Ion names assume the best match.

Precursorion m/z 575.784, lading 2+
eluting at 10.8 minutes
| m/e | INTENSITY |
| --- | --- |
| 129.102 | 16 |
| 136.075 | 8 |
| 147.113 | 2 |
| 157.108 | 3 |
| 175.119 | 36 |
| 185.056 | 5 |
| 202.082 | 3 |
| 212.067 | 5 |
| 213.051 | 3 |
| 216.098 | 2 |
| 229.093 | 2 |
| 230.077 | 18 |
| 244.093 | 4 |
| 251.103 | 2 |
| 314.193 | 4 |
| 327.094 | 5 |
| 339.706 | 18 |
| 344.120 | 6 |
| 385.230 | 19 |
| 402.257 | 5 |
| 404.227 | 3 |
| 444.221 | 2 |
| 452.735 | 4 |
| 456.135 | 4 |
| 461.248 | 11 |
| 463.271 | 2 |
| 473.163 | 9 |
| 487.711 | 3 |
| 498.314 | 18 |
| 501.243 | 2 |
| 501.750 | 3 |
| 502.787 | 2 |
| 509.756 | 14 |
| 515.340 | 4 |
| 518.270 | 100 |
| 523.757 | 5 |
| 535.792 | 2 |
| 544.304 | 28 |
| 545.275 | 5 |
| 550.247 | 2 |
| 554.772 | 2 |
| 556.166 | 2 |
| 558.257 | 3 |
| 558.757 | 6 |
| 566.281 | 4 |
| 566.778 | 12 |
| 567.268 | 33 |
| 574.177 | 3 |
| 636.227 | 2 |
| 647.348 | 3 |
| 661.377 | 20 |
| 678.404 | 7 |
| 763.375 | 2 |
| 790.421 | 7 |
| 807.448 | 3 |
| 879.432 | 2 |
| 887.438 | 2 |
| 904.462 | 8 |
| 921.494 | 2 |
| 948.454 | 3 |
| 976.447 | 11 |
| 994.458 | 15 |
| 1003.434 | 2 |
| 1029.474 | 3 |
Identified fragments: 136.075 Imm-Y, 157.108 y(1)-H2O, 175.119 y(1), 202.082 a(2), 212.067 b(2)-H2O, 213.051 b(2)-NH3, 216.098 internal-NE-CO, 229.093 internal-NN, 230.077 b(2), 244.093 internal-NE, 314.193 y(2)-NH3, 327.094 b(3)-NH3, 339.706 y(5)^2+, 344.120 b(3), 385.230 y(3)-NH3, 402.257 y(3), 404.227 y(6)^2+, 452.735 y(7)-NH3^2+, 456.135 b(4)-NH3, 461.248 y(7)^2+, 473.163 b(4), 498.314 y(4)-NH3, 509.756 y(8)-NH3^2+, 515.340 y(4), 518.270 y(8)^2+, 566.778 precursor-H2O^2+, 567.268 precursor-NH3^2+, 636.227 b(5), 661.377 y(5)-NH3, 678.404 y(5), 790.421 y(6)-NH3, 807.448 y(6), 904.462 y(7)-NH3, 921.494 y(7), 948.454 a(8), 976.447 b(8)
Possible sequences: {"DNNEYIARR": "firm, 99%"}
Modifications: none
Molecular formula: C47H75N17O17
Calculated mass: 1149.5527 Da
Explained intensity: 76%
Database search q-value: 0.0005
Species: Homo sapiens
Measured neutral mass: 1149.553 Da

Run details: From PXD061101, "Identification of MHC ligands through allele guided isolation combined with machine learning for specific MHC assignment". The sample was obtained from Homo sapiens. Sample conditions: strain: LP-1; material: cell line MHC class I immunopeptides; extract: 35% acetonitrile C18 elution. These are peptides measured without any protease digest. For these measurements the instrument was Q Exactive and fragmentation was done by HCD.